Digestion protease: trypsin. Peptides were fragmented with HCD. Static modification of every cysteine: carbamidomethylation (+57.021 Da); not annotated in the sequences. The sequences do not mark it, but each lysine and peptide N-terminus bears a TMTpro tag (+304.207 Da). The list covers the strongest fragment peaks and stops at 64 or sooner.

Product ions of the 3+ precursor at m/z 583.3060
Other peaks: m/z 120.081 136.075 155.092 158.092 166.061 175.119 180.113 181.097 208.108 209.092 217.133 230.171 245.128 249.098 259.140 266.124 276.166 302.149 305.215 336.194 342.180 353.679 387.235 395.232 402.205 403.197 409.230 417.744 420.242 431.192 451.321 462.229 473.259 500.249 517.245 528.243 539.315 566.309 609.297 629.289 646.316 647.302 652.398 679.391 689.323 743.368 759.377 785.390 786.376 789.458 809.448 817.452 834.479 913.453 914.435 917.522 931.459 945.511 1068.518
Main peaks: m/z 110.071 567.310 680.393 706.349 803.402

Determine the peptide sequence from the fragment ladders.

For precursor m/z 583.3060 and charge 3+: neutral mass 1746.896 Da.

Here is the y series, read from the C-terminus and starting from water plus a proton (19.018):
y1 175.119: +156.101 = R
y2 276.166: +101.047 = T
y(n) 462.229: +186.063 = tentatively W, or A + D, or E + G, order unknown
y(n) 609.297: +147.068 = F
y(n) 706.349: +97.052 = P
y(n) 803.402: +97.053 = P
y(n) 931.459: +128.057 = Q
y(n) 1068.518: +137.059 = H
How far from the last y ion to MH+? 679.39 = an unassigned stretch

b ions, from the N-terminus, starting at a proton (1.007):
b1 420.242: +419.235 = D with the terminal +304.21
b2 567.310: +147.068 = F
b3 680.393: +113.083 = L/I
b4 817.452: +137.059 = H
b5 945.511: +128.059 = Q

From these steps alone: DFLHQPPF{186.063}TR. L is written for L/I.

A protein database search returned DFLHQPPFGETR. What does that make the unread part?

186.063 = GE (calculated 186.064)
Whole peptide: calculated 1746.901 Da, measured 1746.896.

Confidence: confident
Fragment ions:
| m/z | ion |
|---|---|
| 110.071 | imm. H |
| 680.393 | b3 |
| 803.402 | y7 |
| 567.310 | b2 |
| 706.349 | y6 |
| 420.242 | b1 |
| 276.166 | y2 |
| 652.398 | a3 |
| 817.452 | b4 |
| 786.376 | y7-NH3 |
| 609.297 | y5 |
| 353.679 | y6^2+ |
| 402.205 | y7^2+ |
| 409.230 | b4^2+ |
| 914.435 | y8-NH3 |
| 266.124 | internal HQ |
| 789.458 | a4 |
| 175.119 | y1 |
| 462.229 | y4 |
| 539.315 | a2 |
| 931.459 | y8 |
| 120.081 | imm. F |
| 217.133 | internal PF-CO |
| 785.390 | y7-H2O |
| 473.259 | b5^2+ |
| 528.243 | internal PPFGE |
| 689.323 | y6-NH3 |
| 431.192 | internal PFGE |
| 245.128 | internal PF |
| 259.140 | y2-NH3 |
| 945.511 | b5 |
| 158.092 | y1-NH3 |
| 1068.518 | y9 |
| 305.215 | cleaved tag |
| 913.453 | y8-H2O |
| 302.149 | internal PFG |
| 629.289 | internal PPFGET |
| 342.180 | internal PPF |